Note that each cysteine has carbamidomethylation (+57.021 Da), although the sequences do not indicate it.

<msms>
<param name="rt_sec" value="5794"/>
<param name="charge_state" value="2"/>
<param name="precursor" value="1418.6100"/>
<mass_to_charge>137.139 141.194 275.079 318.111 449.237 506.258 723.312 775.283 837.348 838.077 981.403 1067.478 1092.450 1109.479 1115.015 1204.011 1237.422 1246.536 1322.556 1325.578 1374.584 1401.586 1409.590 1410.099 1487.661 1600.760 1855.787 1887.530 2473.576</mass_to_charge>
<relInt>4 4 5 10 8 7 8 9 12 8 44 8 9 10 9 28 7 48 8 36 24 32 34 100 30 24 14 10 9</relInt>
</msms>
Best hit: ADMLCNSQSNDILQHQGSNCGGTSNK
Certainty: 90%
Lower-ranked matches: none
Modified residues: only the fixed ones; Molecular formula: C109H178N38O45S3; Monoisotopic mass: 2835.1970 Da; Error: +3.0 ppm; Matched intensity: 76%
What each peak is: 449.237 y_4, 506.258 y_5, 723.312 y_7, 837.348 y_8, 981.403 y_10, 1109.479 y_11, 1246.536 y_12, 1374.584 y_13, 1487.661 y_14, 1600.760 y_15, 1325.578 y_24++, 318.111 b_3, 1855.787 b_16, 1092.450 y_11-NH3, 775.283 b_7-NH3, 1409.590 precursor-H2O++, 1410.099 precursor-NH3++

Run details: Sample from Homo sapiens. Digest: trypsin. Peptides were fragmented with HCD.